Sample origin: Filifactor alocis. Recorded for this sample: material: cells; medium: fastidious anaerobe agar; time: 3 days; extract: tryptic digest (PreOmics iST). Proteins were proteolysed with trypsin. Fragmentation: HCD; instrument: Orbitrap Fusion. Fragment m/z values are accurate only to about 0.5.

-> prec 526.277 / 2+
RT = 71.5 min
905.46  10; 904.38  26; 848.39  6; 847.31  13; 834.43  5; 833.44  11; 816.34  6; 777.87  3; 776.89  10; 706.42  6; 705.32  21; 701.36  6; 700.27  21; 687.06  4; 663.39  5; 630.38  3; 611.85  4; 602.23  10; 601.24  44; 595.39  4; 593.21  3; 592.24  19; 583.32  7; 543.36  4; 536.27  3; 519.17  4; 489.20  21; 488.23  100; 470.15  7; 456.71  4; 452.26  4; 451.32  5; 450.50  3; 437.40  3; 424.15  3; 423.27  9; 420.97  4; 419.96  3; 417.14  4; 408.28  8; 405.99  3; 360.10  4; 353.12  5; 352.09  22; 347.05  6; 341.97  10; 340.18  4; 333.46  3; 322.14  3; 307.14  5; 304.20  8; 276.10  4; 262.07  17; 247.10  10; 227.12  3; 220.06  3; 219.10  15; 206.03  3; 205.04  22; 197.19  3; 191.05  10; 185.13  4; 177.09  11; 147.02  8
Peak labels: 147.02 y1 +K | 262.07 y2 +D | 488.23 y4 +PE | 601.24 y5 +I | 700.27 y6 +V | 847.31 y7 +F | 904.38 y8 +G | 205.04 b2 +FG | 352.09 b3 +F | 470.15 y4-H2O | 583.32 y5-H2O | 177.09 a2 | 536.27 a5 | 353.12 b3 iso1 | 489.20 y4 iso1 | 602.23 y5 iso1 | 701.36 y6 iso1 | 848.39 y7 iso1
Leading candidate: FGFVIPEDK
Reliability: 0.99
PTMs: none | Chemical formula: C51H74N10O14 | Matched intensity: 56% | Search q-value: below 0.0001 | Species: Filifactor alocis | Neutral mass: 1050.539 Da